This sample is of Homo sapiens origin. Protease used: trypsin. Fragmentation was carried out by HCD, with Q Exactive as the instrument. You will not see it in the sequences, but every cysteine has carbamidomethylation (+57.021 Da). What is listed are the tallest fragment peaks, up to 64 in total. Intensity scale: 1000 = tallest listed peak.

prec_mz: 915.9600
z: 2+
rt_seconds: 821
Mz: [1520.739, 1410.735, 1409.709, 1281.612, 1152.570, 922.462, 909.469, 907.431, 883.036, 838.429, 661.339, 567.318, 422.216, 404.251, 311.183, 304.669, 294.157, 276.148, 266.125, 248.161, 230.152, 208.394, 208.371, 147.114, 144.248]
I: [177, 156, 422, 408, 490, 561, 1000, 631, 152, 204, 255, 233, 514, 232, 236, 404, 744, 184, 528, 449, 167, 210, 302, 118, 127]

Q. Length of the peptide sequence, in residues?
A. Number of residues: 17.

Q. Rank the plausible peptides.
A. GVHQKEGWPSSAYGVTK
Assignment confidence: confident

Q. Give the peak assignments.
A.
y9	909.47
b3	294.16
b8	922.46
int. HQ	266.13
b4	422.22
y11	1152.57
y2	248.16
y13	1409.71
y12	1281.61
b6-H2O	661.34
y5	567.32
y4	404.25
b3-H2O	276.15
y14-NH3	1520.74
y2-H2O	230.15
y1	147.11